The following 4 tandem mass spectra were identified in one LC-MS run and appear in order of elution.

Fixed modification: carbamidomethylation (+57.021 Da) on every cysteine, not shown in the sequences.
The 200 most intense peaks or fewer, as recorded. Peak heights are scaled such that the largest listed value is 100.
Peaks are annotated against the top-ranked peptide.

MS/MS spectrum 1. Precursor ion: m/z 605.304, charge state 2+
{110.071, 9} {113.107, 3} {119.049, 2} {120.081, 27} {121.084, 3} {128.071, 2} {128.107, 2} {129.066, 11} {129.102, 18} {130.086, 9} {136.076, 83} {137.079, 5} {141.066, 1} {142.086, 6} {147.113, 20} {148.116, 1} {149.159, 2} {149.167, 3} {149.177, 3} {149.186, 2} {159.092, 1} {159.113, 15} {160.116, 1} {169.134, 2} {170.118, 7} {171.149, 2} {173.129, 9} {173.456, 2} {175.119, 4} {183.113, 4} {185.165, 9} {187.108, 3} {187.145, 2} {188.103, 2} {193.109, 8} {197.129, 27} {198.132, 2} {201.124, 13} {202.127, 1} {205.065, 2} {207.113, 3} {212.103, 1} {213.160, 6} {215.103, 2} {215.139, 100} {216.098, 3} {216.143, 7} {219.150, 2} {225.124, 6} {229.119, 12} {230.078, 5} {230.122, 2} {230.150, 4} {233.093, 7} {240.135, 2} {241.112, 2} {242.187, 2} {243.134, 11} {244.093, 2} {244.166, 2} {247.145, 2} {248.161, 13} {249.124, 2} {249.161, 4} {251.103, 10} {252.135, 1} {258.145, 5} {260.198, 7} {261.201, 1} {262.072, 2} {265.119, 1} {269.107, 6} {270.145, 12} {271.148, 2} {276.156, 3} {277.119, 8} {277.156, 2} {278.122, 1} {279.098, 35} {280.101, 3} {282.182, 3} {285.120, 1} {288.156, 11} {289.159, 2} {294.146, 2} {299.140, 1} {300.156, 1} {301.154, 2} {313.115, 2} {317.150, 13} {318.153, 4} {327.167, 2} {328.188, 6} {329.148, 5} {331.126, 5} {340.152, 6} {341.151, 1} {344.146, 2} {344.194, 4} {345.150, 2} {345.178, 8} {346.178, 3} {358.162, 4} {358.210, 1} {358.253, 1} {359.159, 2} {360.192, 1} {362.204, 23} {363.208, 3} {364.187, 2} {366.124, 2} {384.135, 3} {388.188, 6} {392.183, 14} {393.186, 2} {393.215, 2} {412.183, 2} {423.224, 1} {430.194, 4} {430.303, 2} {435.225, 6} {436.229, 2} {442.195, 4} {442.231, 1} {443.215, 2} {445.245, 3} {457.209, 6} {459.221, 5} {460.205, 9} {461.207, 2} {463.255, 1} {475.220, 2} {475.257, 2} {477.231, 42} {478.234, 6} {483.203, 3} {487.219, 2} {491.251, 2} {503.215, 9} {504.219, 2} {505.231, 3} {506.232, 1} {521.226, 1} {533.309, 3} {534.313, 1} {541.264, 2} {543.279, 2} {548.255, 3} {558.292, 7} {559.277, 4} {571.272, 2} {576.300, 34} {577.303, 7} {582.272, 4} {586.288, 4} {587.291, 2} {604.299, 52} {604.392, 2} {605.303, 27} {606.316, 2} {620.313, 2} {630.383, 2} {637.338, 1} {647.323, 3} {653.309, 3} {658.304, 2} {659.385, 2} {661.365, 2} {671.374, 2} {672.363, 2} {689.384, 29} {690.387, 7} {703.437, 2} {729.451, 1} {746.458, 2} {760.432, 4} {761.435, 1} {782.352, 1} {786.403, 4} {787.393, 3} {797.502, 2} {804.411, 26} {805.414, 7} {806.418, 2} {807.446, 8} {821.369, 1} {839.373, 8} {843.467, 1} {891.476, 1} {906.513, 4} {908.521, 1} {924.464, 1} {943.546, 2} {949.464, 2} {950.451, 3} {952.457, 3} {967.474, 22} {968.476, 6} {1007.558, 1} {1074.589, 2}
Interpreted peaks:
mz,ion
147.113,y1 +K
248.161,y2 +T
362.204,y3 +N
477.231,y4 +D
576.300,y5 +V
689.384,y6 +L
804.411,y7 +D
967.474,y8 +Y
243.134,b2 +EI
521.226,b4 +YD
129.102,y1-H2O
130.086,y1-NH3
230.150,y2-H2O
344.194,y3-H2O
345.178,y3-NH3
459.221,y4-H2O
460.205,y4-NH3
558.292,y5-H2O
559.277,y5-NH3
671.374,y6-H2O
672.363,y6-NH3
786.403,y7-H2O
787.393,y7-NH3
949.464,y8-H2O
950.451,y8-NH3
225.124,b2-H2O
388.188,b3-H2O
503.215,b4-H2O
215.139,a2
605.303,parent++
185.165,internal-LV-CO
187.108,internal-VD-CO
188.103,internal-NT-CO
201.124,internal-DL-CO
213.160,internal-LV
215.103,internal-VD
216.098,internal-NT
229.119,internal-DL
230.078,internal-DN
249.161,internal-IY-CO
251.103,internal-YD-CO
277.156,internal-IY
279.098,internal-YD
313.115,internal-DNT-H2O
328.188,internal-DLV
329.148,internal-VDN
331.126,internal-DNT
392.183,internal-IYD
430.194,internal-VDNT
442.231,internal-LVDN
443.215,internal-DLVD
491.251,internal-YDLV
136.076,imm Y
137.079,imm Y M+1
148.116,y1 M+1
202.127,internal-DL-CO M+1
216.143,a2 M+1
230.122,internal-DL M+1
280.101,internal-YD M+1
346.178,y3-NH3 M+1
363.208,y3 M+1
393.186,internal-IYD M+1
461.207,y4-NH3 M+1
478.234,y4 M+1
504.219,b4-H2O M+1
577.303,y5 M+1
690.387,y6 M+1
805.414,y7 M+1
806.418,y7 M+2
968.476,y8 M+1
Possible sequences: {"EIYDLVDNTK": "confident, 99%"}
Modifications: none | Elemental formula: C53H84N12O20 | Explained intensity: 60% | Cleavages seen: 8 of 9 | Protein match: Glycosyltransferase, group 2 family protein (HMPREF0397_0557, D5RBH2) | Order not fixed by the main ion series: E1-I2

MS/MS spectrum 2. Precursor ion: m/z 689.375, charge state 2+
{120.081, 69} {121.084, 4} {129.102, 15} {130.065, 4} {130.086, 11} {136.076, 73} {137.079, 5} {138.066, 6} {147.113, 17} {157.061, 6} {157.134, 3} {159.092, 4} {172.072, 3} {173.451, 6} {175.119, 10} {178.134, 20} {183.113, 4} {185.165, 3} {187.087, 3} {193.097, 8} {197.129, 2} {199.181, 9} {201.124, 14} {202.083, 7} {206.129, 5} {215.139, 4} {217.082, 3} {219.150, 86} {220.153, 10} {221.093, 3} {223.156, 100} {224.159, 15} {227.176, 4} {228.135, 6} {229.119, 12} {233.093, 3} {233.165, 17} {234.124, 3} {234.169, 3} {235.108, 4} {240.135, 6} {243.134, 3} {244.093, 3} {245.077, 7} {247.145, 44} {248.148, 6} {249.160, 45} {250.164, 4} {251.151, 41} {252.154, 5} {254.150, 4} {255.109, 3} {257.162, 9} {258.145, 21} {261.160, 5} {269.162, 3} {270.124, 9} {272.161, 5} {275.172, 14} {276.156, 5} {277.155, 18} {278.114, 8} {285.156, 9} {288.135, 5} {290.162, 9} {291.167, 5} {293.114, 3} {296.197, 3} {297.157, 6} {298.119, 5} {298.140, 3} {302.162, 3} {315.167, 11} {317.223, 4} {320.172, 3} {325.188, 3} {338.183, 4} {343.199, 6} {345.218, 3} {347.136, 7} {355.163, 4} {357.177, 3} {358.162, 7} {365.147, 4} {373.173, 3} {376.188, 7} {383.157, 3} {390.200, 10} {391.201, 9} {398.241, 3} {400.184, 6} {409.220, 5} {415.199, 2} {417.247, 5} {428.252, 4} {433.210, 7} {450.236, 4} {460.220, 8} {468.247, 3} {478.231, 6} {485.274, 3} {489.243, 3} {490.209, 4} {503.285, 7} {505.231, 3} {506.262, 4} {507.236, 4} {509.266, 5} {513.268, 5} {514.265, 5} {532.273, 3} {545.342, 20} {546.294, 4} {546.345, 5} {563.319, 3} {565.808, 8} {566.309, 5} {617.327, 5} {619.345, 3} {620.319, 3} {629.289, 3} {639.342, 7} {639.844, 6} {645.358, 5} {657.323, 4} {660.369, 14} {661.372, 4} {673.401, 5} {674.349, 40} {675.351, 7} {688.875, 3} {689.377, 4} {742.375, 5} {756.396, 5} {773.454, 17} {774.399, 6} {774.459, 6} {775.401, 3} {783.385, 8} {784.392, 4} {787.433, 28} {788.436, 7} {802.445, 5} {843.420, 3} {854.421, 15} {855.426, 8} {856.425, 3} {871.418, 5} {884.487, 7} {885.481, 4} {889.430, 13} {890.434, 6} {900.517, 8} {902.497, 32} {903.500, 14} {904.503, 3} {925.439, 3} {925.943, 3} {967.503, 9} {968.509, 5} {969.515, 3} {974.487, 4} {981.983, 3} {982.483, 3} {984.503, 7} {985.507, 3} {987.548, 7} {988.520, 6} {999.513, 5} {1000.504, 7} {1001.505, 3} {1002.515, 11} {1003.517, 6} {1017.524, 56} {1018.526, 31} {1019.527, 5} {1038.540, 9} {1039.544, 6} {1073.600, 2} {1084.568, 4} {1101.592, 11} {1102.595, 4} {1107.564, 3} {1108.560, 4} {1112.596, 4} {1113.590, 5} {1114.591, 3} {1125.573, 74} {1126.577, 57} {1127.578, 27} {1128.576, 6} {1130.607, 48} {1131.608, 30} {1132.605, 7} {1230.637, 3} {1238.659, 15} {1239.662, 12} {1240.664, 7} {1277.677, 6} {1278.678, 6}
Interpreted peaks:
mz,ion
147.113,y1 +K
275.172,y2 +Q
390.200,y3 +D
503.285,y4 +L
617.327,y5 +N
674.349,y6 +G
787.433,y7 +I
900.517,y8 +L
987.548,y9 +S
1101.592,y10 +N
277.155,b2 +LY
478.231,b4 +NS
129.102,y1-H2O
130.086,y1-NH3
257.162,y2-H2O
258.145,y2-NH3
373.173,y3-NH3
485.274,y4-H2O
657.323,y6-NH3
1084.568,y10-NH3
460.220,b4-H2O
249.160,a2
450.236,a4
689.377,parent++
285.156,internal-IGN
297.157,internal-NSL-H2O
315.167,internal-NSL
347.136,internal-YNS-H2O
357.177,internal-LDQ
365.147,internal-YNS
398.241,internal-LIGN
400.184,internal-GNLD
428.252,internal-NSLI
136.076,imm Y
137.079,imm Y M+1
250.164,a2 M+1
675.351,y6 M+1
788.436,y7 M+1
1102.595,y10 M+1
Possible sequences: {"LYNSLIGNLDQK": "confident, 99%"}
Modifications: none | Elemental formula: C61H100N16O20 | Explained intensity: 23% | Cleavages seen: 10 of 11 | Protein match: ATPase, AAA family (spoVK, D5RFJ7) | Order not fixed by the main ion series: L1-Y2
Further peaks fit a co-eluting peptide: HISALAYLNMSR/2 at m/z 688.36, with y1 175.119, b2 251.151, b3 338.183, b4 409.220, y4 507.236, y5 620.319, y6 783.385, y7 854.421, y8 967.503, y9 1038.540, y10 1125.573, y11 1238.659

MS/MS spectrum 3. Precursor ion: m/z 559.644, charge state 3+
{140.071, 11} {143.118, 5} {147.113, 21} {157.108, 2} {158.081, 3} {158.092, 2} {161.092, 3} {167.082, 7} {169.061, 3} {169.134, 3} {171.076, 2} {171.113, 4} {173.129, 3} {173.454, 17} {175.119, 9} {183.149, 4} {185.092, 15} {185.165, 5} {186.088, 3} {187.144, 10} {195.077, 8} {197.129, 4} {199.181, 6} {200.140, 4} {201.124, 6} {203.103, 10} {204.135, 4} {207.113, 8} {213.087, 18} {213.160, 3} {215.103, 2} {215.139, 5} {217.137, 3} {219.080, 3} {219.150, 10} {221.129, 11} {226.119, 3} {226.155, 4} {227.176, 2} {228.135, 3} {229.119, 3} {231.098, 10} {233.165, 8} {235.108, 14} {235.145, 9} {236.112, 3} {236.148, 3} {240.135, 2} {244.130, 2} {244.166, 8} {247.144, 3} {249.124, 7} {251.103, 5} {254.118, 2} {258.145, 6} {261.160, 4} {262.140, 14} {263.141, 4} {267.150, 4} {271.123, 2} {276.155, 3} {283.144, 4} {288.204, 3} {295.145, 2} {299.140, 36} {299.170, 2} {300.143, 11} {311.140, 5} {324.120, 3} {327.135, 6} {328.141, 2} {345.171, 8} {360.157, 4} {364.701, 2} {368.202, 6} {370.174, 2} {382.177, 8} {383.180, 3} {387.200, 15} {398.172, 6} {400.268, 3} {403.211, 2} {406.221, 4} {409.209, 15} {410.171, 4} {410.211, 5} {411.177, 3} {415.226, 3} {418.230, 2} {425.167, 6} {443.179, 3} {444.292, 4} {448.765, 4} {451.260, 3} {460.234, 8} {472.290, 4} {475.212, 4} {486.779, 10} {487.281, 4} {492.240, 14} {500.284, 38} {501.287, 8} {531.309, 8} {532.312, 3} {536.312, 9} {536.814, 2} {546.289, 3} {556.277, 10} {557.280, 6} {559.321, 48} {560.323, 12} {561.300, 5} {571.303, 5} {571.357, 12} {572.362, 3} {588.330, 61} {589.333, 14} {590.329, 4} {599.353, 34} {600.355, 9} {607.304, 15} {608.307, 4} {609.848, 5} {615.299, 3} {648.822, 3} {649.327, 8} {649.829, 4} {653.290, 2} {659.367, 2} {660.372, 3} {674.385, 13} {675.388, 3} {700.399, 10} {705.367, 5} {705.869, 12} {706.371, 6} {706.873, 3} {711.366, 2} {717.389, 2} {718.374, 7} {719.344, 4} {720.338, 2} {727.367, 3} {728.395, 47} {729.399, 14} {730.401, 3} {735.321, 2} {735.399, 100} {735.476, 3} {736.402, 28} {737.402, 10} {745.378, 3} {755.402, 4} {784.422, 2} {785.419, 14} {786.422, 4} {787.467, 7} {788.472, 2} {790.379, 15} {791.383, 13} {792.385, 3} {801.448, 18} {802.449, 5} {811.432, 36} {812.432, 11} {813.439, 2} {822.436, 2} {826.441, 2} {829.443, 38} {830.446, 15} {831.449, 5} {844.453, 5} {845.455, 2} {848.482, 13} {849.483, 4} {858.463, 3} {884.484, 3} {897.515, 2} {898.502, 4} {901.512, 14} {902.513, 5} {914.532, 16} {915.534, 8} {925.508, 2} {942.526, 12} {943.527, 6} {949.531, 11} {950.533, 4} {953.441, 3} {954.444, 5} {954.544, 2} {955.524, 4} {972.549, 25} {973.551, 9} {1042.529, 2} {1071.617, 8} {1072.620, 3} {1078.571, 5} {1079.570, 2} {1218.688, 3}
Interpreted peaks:
mz,ion
147.113,y1 +K
244.166,y2 +P
400.268,y3 +R
531.309,y4 +M
588.330,y5 +G
735.399,y6 +F
368.202,y6++
848.482,y7 +I
949.531,y8 +T
1078.571,y9 +E
387.200,b3 +RTE
500.284,b4 +I
599.353,b5 +V
728.395,b6 +E
364.701,b6++
829.443,b7 +T
415.226,b7++
942.526,b8 +I
717.389,b12++
226.155,y2-H2O
571.303,y5-NH3
718.374,y6-NH3
370.174,b3-NH3
711.366,b6-NH3
811.432,b7-H2O
406.221,b7-H2O++
925.508,b8-NH3
472.290,a4
571.357,a5
700.399,a6
801.448,a7
914.532,a8
185.165,internal-IV-CO
187.144,internal-TI-CO
197.129,internal-TI-H2O
201.124,internal-VE-CO
213.160,internal-IV
215.139,internal-TI
229.119,internal-VE
233.165,internal-IF-CO
261.160,internal-IF
345.171,internal-GMR
492.240,internal-FGMR
501.287,b4 M+1
532.312,y4 M+1
572.362,a5 M+1
589.333,y5 M+1
600.355,b5 M+1
729.399,b6 M+1
730.401,b6 M+2
736.402,y6 M+1
737.402,y6 M+2
802.449,a7 M+1
812.432,b7-H2O M+1
813.439,b7-H2O M+2
830.446,b7 M+1
831.449,b7 M+2
849.483,y7 M+1
915.534,a8 M+1
943.527,b8 M+1
950.533,y8 M+1
1079.570,y9 M+1
Possible sequences: {"RTEIVETIFGMRPK": "confident, 99%"}
Modifications: none | Elemental formula: C74H125N21O21S | Explained intensity: 48% | Cleavages seen: 11 of 13 | Protein match: Galactose/methyl galactoside import ATP-binding protein MglA (mglA, Q8REE1) | Order not fixed by the main ion series: R1-E3
Further peaks fit a co-eluting peptide: ETETFVANIIREEK/3 at m/z 560.29, with b2 231.098, y2 276.155, y4 561.300, y5 674.385, y6 787.467, y7 901.512, y8 972.549, y9 1071.617, y10 1218.688

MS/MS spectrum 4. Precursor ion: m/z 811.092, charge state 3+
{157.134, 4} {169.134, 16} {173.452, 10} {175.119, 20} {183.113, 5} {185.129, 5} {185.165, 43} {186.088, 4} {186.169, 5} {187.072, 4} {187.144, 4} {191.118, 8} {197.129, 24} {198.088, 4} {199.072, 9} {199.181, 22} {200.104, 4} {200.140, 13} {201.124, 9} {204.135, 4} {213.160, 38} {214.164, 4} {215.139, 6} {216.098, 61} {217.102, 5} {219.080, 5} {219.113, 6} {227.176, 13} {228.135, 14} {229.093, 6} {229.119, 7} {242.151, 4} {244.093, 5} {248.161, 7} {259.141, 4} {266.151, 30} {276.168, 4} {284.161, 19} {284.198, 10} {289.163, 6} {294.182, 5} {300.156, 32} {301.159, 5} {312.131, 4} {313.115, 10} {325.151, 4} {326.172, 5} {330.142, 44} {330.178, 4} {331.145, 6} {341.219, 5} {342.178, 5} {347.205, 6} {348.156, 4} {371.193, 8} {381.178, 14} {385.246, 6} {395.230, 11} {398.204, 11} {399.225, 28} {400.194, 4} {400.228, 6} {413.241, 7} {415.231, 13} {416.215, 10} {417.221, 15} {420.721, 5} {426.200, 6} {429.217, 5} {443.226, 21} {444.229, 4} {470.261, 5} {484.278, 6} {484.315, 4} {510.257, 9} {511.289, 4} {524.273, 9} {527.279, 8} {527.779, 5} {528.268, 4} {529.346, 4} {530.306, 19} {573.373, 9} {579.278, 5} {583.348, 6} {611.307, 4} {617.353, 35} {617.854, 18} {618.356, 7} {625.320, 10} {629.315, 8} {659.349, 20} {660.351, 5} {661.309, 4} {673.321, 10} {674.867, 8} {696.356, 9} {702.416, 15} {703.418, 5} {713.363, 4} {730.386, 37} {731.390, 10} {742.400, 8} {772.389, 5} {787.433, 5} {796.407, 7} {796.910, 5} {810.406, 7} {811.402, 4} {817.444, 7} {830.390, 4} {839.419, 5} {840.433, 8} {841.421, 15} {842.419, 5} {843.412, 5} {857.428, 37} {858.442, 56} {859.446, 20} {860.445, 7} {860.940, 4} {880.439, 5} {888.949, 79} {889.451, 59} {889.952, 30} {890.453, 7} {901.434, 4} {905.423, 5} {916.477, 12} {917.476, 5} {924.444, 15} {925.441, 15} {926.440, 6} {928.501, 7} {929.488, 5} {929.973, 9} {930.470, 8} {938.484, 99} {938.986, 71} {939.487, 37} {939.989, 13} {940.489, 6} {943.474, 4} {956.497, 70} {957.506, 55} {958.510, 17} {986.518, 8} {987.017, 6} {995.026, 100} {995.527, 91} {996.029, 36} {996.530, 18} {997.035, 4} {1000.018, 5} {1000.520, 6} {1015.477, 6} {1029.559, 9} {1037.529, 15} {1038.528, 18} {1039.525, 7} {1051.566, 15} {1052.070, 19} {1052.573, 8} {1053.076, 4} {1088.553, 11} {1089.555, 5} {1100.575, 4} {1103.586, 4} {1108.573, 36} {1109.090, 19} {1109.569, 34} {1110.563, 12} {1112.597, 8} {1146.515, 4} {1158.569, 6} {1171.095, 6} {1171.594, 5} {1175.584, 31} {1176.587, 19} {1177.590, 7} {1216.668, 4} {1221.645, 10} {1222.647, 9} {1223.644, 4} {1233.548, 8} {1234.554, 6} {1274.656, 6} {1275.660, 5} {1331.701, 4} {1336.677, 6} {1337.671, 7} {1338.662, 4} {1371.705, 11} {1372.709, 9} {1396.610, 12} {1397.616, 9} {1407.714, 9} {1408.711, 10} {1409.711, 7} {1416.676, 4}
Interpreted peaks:
mz,ion
175.119,y1 +R
276.168,y2 +T
347.205,y3 +A
573.373,y5 +LI
702.416,y6 +E
817.444,y7 +D
617.353,y10++ +LFR
674.867,y11++ +D
796.407,y13++ +NE
888.949,y15++ +GQ
938.484,y16++ +V
995.026,y17++ +I
1051.566,y18++ +I
216.098,b2 +TN
330.142,b3 +N
443.226,b4 +I
259.141,y2-NH3
330.178,y3-NH3
1103.586,y9-NH3
1216.668,y10-NH3
1331.701,y11-NH3
730.386,y12-H2O++
880.439,y15-NH3++
929.973,y16-NH3++
986.518,y17-NH3++
198.088,b2-H2O
199.072,b2-NH3
312.131,b3-H2O
313.115,b3-NH3
426.200,b4-NH3
415.231,a4
341.219,internal-NII
342.178,internal-NNI
217.102,b2 M+1
331.145,b3 M+1
444.229,b4 M+1
617.854,y10++ M+1
618.356,y10++ M+2
703.418,y6 M+1
796.910,y13++ M+1
889.451,y15++ M+1
889.952,y15++ M+2
890.453,y15++ M+3
930.470,y16-NH3++ M+1
938.986,y16++ M+1
939.487,y16++ M+2
939.989,y16++ M+3
987.017,y17-NH3++ M+1
995.527,y17++ M+1
996.029,y17++ M+2
996.530,y17++ M+3
1052.070,y18++ M+1
1052.573,y18++ M+2
1053.076,y18++ M+3
Possible sequences: {"TNNIIVGQNEDLFRDELIATR": "confident, 99%"}
Modifications: none | Elemental formula: C104H171N31O36 | Explained intensity: 42% | Cleavages seen: 14 of 20 | Protein match: tRNA-specific 2-thiouridylase MnmA 1 (mnmA1, Q8R5X3) | Order not fixed by the main ion series: T1-N2, G7-Q8, N9-E10, L12-R14
Further peaks fit a co-eluting peptide: VLADIALNNATEFTK/2 at m/z 810.43, with b2 213.160, y2 248.161, b3 284.198, y3 395.230, b4 399.225, y4 524.273, b6 583.348, y5 625.320, y6 696.356, y7 810.406, y8 924.444, y9 1037.529, y10 1108.573, y11 1221.645, y12 1336.677, b13 1372.709, y13 1407.714

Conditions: The material is from Fusobacterium nucleatum subsp. nucleatum ATCC 23726. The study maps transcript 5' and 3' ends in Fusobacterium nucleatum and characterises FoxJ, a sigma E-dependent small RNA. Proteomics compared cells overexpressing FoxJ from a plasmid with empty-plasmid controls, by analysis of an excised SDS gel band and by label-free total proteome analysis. Sample conditions: strain: ATCC 23726; material: cells; genome: NZ_CP028109.1. Protein cleavage by trypsin. Mass spectrometer: Orbitrap Fusion. Fragmentation method: HCD.